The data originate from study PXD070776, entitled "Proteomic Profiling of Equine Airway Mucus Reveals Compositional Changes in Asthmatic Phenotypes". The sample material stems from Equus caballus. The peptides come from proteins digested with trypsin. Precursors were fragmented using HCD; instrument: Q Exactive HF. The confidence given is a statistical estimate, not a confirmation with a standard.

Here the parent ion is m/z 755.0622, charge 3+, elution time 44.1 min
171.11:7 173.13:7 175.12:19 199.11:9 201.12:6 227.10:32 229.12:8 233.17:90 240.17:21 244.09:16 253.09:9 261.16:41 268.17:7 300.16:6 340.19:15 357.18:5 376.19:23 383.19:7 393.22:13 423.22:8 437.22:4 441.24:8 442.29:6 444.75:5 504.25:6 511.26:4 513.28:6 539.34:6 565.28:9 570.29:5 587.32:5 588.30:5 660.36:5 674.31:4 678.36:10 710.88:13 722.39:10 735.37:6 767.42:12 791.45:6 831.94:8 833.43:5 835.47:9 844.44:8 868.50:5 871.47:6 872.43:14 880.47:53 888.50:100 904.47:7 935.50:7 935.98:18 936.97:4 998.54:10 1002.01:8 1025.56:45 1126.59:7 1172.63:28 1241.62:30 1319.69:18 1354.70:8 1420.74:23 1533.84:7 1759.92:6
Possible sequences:
1) FLDQPEITFFHPIIQFDR [0.99]
Mods: none
Molecular formula: C109H155N25O28
Explained intensity: 73%
Backbone bonds with an ion: 15 of 17
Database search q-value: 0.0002
Protein: Thyroxine-binding globulin (SERPINA7, F6ZRF6)
Protein positions: 394-411
Precursor neutral mass: 2262.165 Da
Stretches of unproven order: F1-L2, F16-D17
Peak labels:
175.12 y(1)
199.11 int(PE-CO)
201.12 int(LD-CO)
227.10 int(PE)
229.12 int(LD)
233.17 a(2)
244.09 int(DQ)
261.16 b(2)
340.19 int(PEI)
357.18 int(LDQ)
376.19 b(3)
437.22 y(3)
444.75 y(7)(2+)
513.28 y(8)(2+)
565.28 y(4)
588.30 int(PEITF)
660.36 y(10)(2+)
678.36 y(5)
710.88 y(11)(2+)
735.37 int(PEITFF)
767.42 y(12)(2+)
791.45 y(6)
831.94 y(13)(2+)
871.47 y(7)-NH3
880.47 y(14)(2+)
888.50 y(7)
935.98 y(15)-NH3(2+)
1002.01 y(16)(2+)
1025.56 y(8)
1172.63 y(9)
1319.69 y(10)
1420.74 y(11)
1533.84 y(12)
1759.92 y(14)